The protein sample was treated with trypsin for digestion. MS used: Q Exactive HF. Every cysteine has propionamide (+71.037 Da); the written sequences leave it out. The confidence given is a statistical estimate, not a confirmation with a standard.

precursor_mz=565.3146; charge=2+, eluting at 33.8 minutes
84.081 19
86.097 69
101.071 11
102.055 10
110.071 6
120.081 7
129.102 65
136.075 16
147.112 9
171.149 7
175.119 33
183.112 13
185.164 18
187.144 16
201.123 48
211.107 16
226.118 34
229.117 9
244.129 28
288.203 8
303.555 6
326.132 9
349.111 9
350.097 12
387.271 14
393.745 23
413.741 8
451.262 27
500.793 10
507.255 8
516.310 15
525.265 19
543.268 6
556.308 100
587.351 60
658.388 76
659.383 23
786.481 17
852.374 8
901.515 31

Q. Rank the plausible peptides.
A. EVDKAAEVIR (prob. 99%)

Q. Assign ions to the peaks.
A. precursor-H2O²⁺ (556.308) | y(6) (658.388) | L/I immonium (86.097) | y(5) (587.351) | a(2) (201.123) | y(1) (175.119) | y(8) (901.515) | int(DK) (244.129) | y(8)²⁺ (451.262) | y(7)²⁺ (393.745) | K-NH3 immonium (84.081) | b(5)-H2O (525.265) | y(7) (786.481) | b(2)-H2O (211.107) | y(4) (516.310) | y(3) (387.271) | y(9)²⁺ (500.793) | a(1) (102.055) | b(2) (229.117) | b(3)-H2O (326.132) | y(2) (288.203)

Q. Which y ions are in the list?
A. y1, y2, y3, y4, y5, y6, y7, y8 and y9.

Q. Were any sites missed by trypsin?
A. Cleavage did not occur after K4; the total is 1.

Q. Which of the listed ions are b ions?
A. b2.